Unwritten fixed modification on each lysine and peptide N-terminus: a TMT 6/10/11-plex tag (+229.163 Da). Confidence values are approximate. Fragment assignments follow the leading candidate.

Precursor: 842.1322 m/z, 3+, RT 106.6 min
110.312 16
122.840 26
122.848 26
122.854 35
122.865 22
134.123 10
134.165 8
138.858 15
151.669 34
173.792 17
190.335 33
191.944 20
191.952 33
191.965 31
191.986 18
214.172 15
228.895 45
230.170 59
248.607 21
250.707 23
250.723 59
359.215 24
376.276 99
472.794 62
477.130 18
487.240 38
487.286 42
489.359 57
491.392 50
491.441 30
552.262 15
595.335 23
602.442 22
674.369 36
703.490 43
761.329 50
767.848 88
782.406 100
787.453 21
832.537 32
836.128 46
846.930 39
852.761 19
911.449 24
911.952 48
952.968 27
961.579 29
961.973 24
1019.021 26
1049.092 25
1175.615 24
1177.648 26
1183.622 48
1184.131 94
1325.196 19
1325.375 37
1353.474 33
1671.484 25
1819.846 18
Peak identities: 376.276 = y1+ +K, 489.359 = y2+ +L, 602.442 = y3+ +L, 703.490 = y4+ +T, 832.537 = y5+ +E, 961.579 = y6+ +E, 1177.648 = y8+ +TD, 359.215 = b1+ +E, 472.794 = b4++ +LKD, 595.335 = b7++ +GGM, 674.369 = b9++ +SA, 782.406 = b11++ +TD, 846.930 = b12++ +E, 911.449 = b13++ +E, 961.973 = b14++ +T, 952.968 = b14-H2O++, 836.128 = precursor-H2O+++, 230.170 = cleaved tag, 911.952 = b13++ M+1
Putative IDs:
  ELKDGGMSATDEETLLK (very strong)
Chemical formula: C100[13C]12H189N22[15N]3O37S; Monoisotopic mass: 2523.3711 Da; Explained intensity: 40%; Bonds covered: 10 of 16; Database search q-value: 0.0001; Observed mass: 2523.375 Da

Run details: Material from Lacticaseibacillus rhamnosus was analysed. Sample details: strain: BS-Pro-8 (KCTC 15876BP); material: bacterial vesicles (extracellular vesicles and cell-derived vesicles, pooled); method: TMT 6-plex, nano-LC C18, Orbitrap Exploris 480; tmt channels: extracellular vesicles and cell-derived vesicles. Proteolytic enzyme: trypsin. Peptide fragmentation: HCD.